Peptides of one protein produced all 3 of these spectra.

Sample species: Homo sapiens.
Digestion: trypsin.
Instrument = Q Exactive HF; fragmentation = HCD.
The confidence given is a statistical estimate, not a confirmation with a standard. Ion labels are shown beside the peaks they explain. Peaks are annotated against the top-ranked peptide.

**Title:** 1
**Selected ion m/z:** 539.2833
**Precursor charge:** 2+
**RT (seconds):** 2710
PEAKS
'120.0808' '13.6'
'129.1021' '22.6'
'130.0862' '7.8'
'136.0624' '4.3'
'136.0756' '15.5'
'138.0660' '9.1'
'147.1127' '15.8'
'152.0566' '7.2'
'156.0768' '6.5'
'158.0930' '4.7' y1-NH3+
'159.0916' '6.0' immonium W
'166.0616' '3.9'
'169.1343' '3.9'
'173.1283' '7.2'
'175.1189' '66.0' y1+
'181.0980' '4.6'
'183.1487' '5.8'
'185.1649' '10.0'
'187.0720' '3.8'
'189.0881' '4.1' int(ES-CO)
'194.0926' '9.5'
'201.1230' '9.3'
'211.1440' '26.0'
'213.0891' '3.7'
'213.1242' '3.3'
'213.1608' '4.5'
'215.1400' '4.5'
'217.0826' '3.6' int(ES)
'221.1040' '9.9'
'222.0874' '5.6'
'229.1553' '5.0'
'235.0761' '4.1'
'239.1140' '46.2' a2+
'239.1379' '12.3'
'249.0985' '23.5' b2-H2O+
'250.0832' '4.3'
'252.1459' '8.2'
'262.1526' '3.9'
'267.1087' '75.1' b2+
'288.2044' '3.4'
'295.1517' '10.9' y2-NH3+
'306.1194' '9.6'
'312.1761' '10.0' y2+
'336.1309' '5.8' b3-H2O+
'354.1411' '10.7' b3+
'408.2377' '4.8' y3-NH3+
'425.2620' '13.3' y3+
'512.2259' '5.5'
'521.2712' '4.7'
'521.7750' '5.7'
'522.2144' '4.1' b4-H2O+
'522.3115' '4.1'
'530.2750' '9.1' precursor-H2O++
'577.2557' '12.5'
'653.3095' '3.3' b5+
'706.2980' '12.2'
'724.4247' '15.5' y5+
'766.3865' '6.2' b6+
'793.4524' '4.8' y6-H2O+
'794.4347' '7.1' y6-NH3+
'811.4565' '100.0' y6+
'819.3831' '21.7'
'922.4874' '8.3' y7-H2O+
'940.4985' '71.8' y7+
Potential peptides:
#1 HESWLLHR - 99%

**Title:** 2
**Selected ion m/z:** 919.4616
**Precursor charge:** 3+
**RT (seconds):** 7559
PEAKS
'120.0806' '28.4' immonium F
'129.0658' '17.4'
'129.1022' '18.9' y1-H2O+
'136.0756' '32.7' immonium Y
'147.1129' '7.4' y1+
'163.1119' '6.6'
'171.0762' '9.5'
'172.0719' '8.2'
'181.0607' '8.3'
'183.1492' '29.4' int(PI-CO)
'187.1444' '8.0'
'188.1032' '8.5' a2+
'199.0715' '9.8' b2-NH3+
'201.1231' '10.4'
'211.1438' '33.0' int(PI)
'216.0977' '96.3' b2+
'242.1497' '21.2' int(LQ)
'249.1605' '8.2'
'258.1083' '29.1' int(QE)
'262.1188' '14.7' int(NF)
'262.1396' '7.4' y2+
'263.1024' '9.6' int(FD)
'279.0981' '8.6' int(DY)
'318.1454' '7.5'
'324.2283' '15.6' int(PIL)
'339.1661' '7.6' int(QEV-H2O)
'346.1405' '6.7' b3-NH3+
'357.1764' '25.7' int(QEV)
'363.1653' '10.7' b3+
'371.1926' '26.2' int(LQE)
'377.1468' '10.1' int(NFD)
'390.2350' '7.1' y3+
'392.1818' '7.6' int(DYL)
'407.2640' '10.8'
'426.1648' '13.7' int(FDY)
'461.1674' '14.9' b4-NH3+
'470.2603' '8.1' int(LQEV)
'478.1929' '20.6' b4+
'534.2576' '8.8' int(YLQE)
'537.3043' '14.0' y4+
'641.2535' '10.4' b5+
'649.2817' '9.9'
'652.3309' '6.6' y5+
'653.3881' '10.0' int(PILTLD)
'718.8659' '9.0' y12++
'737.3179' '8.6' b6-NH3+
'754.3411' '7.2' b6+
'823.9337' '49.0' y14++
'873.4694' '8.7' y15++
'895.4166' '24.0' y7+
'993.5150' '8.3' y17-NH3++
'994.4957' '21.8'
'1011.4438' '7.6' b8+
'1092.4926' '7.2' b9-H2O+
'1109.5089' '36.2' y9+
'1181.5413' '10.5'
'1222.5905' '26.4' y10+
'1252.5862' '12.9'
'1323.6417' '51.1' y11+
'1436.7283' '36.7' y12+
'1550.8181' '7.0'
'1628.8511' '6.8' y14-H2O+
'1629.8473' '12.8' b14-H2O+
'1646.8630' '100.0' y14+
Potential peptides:
#1 TNFDYLQEVPILTLDVNEDFKDK - 99%

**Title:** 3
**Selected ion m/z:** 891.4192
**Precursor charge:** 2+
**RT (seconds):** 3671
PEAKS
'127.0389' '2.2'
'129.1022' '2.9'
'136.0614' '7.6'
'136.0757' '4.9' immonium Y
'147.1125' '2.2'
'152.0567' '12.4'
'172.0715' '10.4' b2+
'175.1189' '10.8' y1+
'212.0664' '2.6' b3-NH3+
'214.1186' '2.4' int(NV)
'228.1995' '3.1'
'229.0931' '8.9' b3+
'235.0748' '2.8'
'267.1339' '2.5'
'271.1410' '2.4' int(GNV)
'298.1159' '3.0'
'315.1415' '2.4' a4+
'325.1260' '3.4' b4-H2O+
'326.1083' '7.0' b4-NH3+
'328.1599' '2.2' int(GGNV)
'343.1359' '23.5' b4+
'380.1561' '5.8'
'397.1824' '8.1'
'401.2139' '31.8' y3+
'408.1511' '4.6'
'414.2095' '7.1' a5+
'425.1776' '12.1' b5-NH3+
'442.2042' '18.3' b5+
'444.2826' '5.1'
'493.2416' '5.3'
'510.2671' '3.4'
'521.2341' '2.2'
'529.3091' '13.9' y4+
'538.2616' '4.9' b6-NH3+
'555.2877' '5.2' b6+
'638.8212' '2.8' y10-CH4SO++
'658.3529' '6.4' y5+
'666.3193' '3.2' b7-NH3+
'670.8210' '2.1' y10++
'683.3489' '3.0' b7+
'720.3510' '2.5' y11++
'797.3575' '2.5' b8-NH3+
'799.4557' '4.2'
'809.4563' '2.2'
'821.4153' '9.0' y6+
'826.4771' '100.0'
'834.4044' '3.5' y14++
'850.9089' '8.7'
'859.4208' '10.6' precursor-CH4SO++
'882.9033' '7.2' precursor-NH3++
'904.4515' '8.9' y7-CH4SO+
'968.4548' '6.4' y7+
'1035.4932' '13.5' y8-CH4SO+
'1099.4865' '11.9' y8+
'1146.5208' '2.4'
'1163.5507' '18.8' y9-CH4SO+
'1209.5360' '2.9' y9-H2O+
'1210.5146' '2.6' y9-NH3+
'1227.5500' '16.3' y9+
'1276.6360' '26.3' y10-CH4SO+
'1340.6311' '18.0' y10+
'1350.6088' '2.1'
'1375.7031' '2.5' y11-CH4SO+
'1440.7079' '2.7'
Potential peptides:
#1 NGGNVLQMM(ox)YEKPER - 99%

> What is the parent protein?
Deoxycytidine kinase (DCK, P27707).

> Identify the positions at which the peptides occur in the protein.
NGGNVLQMMYEKPER (77-91), HESWLLHR (212-219), TNFDYLQEVPILTLDVNEDFKDK (223-245).

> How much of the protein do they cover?
Out of 260 residues, 46; that is 18%.